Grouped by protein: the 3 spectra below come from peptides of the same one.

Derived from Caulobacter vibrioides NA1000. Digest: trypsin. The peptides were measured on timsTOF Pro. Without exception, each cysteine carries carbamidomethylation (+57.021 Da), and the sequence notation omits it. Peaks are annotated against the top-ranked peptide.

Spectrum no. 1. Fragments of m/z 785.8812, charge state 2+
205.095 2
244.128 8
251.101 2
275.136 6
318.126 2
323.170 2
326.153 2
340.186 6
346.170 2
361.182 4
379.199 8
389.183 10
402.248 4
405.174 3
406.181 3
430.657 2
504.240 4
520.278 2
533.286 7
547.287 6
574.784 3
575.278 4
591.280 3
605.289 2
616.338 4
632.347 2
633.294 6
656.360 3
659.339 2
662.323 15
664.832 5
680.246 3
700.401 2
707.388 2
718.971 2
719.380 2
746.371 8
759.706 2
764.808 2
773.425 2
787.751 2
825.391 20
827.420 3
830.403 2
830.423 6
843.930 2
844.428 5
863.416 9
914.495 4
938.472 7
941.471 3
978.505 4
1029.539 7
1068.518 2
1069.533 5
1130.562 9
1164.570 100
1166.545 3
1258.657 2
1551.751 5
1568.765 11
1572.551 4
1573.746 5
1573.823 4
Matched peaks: 402.248 is y3 | 533.286 is y4 | 662.323 is y5 | 825.391 is y6 | 938.472 is y7 | 1164.570 is y9 | 244.128 is b3 | 504.240 is b5 | 633.294 is b6 | 746.371 is b7 | 389.183 is b4-H2O | 605.289 is a6 | 251.101 is SY internal | 340.186 is PEI internal
Likeliest peptide: GVSYPEIYEMQVR [very high, 99%]

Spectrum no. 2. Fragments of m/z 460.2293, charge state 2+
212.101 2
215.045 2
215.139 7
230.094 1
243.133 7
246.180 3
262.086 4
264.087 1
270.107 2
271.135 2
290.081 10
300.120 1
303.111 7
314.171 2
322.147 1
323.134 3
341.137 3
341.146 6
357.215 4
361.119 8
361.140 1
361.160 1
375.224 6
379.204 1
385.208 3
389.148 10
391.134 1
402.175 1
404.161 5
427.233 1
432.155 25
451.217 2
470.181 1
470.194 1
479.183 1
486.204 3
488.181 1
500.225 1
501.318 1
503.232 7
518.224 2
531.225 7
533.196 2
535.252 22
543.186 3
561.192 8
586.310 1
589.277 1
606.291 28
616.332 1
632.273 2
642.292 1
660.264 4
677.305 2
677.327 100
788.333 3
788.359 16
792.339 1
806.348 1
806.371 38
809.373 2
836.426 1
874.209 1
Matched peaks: 246.180 is y2 | 375.224 is y3 | 535.252 is y4 | 606.291 is y5 | 677.327 is y6 | 806.371 is y7 | 243.133 is b2 | 314.171 is b3 | 385.208 is b4 | 357.215 is y3-H2O | 518.224 is y4-NH3 | 788.359 is y7-H2O | 215.139 is a2 | 262.086 is CE-CO internal | 290.081 is CE internal | 303.111 is AAC internal | 361.119 is ACE internal | 389.148 is CEV internal | 432.155 is EAAC internal
Likeliest peptide: LEAACEVK [very high, 99%]

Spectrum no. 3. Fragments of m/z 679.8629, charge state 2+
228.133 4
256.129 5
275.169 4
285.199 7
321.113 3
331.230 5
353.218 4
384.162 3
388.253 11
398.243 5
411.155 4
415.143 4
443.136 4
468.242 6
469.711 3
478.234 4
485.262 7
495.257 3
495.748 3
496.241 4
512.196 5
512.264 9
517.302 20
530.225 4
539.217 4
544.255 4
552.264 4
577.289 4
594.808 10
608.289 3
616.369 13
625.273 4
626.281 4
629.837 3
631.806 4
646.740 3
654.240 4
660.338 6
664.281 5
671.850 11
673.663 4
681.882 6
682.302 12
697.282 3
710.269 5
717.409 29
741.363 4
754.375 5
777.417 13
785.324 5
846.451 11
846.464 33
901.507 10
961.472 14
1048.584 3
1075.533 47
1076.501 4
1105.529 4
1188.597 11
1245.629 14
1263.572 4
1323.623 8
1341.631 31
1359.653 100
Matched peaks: 331.230 is y3 | 388.253 is y4 | 517.302 is y5 | 616.369 is y6 | 717.409 is y7 | 846.451 is y8 | 961.472 is y9 | 1075.533 is y10 | 1188.597 is y11 | 594.808 is y11++ | 1245.629 is y12 | 398.243 is b4 | 495.257 is b5-H2O | 496.241 is b5-NH3 | 625.273 is b6-NH3
Likeliest peptide: LGLNDETVEGLAK [very high, 99%]

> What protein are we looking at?
Pyruvate, phosphate dikinase (CCNA_01538, A0A0H3C7L8).

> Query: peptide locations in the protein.
LGLNDETVEGLAK (120-132), GVSYPEIYEMQVR (690-702), LEAACEVK (705-712).

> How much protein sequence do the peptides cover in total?
Residues covered: 34; residues in the protein: 896; coverage: 4%.